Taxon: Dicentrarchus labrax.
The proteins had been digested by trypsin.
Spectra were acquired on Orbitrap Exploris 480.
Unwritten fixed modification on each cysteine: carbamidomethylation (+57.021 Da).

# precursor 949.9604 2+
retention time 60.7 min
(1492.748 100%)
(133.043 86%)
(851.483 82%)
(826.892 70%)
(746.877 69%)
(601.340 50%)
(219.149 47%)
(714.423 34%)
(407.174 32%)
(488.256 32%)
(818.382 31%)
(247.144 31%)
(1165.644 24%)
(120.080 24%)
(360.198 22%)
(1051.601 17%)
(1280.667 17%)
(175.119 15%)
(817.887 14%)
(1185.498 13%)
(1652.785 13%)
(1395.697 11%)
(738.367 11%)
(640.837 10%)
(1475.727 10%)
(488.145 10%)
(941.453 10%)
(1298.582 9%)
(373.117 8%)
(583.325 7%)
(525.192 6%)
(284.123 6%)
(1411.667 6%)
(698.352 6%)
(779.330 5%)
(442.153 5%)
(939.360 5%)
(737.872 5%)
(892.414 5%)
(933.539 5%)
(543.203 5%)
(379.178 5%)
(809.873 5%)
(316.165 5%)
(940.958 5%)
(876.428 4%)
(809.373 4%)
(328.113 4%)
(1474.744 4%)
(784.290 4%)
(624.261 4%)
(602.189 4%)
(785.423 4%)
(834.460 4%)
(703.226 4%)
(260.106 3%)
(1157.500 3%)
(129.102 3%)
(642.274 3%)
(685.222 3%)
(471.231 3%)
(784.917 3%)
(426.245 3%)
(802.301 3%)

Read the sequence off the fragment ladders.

With m/z 949.9604 and charge 2+, the precursor has a neutral mass of 1897.906 Da.

y series, reading in from the C-terminus, initial value water plus a proton (19.018):
y1 175.119: +156.101 = R
y3 360.198: +185.079 = possibly A + N, or G + Q (order not shown)
y4 488.256: +128.058 = Q
y5 601.340: +113.084 = L/I
y6 714.423: +113.083 = L/I
y7 851.483: +137.060 = H
y9 1051.601: +200.118 = possibly L/I + S, or T + V (order not shown)
y10 1165.644: +114.043 = N
y11 1280.667: +115.023 = D
y12 1395.697: +115.030 = D
y13 1492.748: +97.051 = P
y14 1652.785: +160.037 = C(+57.02)
Gap between the last y ion and the whole peptide (MH+): 246.13 = possibly F + V (order not shown)

The b series is read from the N-terminus and starts from a proton (1.007):
b2 247.144: +246.137 = possibly F + V (order not shown)
b3 407.174: +160.030 = C(+57.02)
b 1185.498: +778.324 = residues left unassigned
b 1298.582: +113.084 = L/I
b 1411.667: +113.085 = L/I

These steps get as far as <gap 246.137>CPDDN<gap 200.118>HLLQ<gap 185.079>R, leaving the gaps open. Read L as L or I.

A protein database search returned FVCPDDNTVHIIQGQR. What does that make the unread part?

246.137 Da is FV, whose residues add up to 246.137.
200.118 Da is TV, whose residues add up to 200.116.
185.079 Da is GQ, whose residues add up to 185.080.
Whole peptide: calculated 1897.910 Da, measured 1897.906.

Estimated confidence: very strong, 99%
Peak annotations:
* 120.080 = imm(F)
* 133.043 = imm(C(cam))
* 175.119 = y1
* 219.149 = a2
* 247.144 = b2
* 260.106 = internal VC
* 328.113 = internal PDD
* 360.198 = y3
* 373.117 = internal CPD
* 379.178 = a3
* 407.174 = b3
* 442.153 = internal PDDN
* 471.231 = y4-17
* 488.145 = internal CPDD
* 488.256 = y4
* 543.203 = internal PDDNT
* 583.325 = y10(2+)
* 601.340 = y5
* 640.837 = y11(2+)
* 642.274 = internal PDDNTV
* 698.352 = y12(2+)
* 714.423 = y6
* 737.872 = y13-18(2+)
* 738.367 = y13-17(2+)
* 746.877 = y13(2+)
* 817.887 = y14-18(2+)
* 818.382 = y14-17(2+)
* 826.892 = y14(2+)
* 834.460 = y7-17
* 851.483 = y7
* 876.428 = y15(2+)
* 940.958 = p-18(2+)
* 941.453 = p-17(2+)
* 1051.601 = y9
* 1157.500 = a10
* 1165.644 = y10
* 1185.498 = b10
* 1280.667 = y11
* 1298.582 = b11
* 1395.697 = y12
* 1411.667 = b12
* 1474.744 = y13-18
* 1475.727 = y13-17
* 1492.748 = y13
* 1652.785 = y14